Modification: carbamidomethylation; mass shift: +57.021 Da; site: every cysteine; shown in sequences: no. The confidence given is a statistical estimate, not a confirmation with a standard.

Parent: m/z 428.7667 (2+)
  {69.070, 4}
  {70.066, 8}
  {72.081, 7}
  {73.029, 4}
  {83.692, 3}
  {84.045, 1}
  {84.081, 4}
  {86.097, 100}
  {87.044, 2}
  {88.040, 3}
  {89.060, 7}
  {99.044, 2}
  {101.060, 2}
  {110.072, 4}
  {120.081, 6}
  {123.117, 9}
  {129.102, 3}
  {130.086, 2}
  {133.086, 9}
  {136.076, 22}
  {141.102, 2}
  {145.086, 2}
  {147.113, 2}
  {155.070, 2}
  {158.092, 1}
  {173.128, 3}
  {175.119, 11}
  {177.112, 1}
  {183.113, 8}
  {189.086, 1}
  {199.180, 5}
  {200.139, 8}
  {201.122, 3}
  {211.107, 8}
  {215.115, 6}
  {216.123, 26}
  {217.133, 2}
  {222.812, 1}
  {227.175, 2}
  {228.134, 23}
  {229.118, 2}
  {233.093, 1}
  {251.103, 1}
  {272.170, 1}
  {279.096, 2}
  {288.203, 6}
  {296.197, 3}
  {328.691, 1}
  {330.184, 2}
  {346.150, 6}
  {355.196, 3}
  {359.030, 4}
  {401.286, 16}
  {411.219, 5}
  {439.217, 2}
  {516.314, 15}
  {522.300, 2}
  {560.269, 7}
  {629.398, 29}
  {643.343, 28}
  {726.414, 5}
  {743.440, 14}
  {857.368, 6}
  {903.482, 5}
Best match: LNLDLIR [98%]
Formula: C38H69N11O11; Error: +1.2 ppm; Backbone bonds with an ion: 6 of 6; Neutral mass: 855.519 Da
Fragment ions: [(86.097, "L/I immonium"), (88.040, "D immonium"), (158.092, "y1-NH3"), (175.119, "y1"), (199.180, "int LI-CO"), (200.139, "a2"), (201.122, "int LD-CO"), (211.107, "b2-NH3"), (227.175, "int LI"), (228.134, "b2"), (229.118, "int LD"), (288.203, "y2"), (401.286, "y3"), (439.217, "b4-NH3"), (516.314, "y4"), (629.398, "y5"), (726.414, "y6-NH3"), (743.440, "y6")]

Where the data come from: Sampled organism(s): Arabidopsis thaliana. Sample conditions: strain: Col-0; material: root; treatment: biotin 150 µM, 1 h; extract: streptavidin pull-down of biotinylated proteins. Peptides were generated by digestion with trypsin. MS/MS acquired on Q Exactive HF. Where isotope peaks gave a fragment's charge, it was converted to its singly charged m/z.